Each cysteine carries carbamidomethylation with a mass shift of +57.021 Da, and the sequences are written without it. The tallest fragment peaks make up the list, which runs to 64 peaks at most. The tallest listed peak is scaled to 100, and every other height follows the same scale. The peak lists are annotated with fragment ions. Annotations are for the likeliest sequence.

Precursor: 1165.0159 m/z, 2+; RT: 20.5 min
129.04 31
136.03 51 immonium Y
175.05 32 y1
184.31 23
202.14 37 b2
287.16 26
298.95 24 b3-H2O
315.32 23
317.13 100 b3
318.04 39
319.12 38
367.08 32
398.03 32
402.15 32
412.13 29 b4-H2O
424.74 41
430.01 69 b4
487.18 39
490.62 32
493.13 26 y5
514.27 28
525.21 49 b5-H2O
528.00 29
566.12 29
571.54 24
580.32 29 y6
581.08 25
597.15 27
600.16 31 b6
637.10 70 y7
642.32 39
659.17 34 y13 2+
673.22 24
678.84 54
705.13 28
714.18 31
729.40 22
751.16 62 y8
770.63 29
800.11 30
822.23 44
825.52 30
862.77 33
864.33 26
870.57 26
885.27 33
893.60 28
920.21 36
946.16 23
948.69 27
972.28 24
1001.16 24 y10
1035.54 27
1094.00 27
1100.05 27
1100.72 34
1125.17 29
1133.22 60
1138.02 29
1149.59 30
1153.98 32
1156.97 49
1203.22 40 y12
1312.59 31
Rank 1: NSDILGQGLGGNSDSYNGSSSSGR 99%
Monoisotopic mass: 2328.0214 Da
Bond coverage: 12 of 23
Order not shown by the fragments: N1-S2, L5-G6, Q7-G11, S13-D14, S15-Y16, S20-G23

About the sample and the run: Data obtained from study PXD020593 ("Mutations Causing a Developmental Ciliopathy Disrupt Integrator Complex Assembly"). The study's record names Drosophila melanogaster and Homo sapiens. Enzyme: trypsin. Measured on Orbitrap Fusion. Fragments were measured at unit resolution, so match them within 0.5 m/z.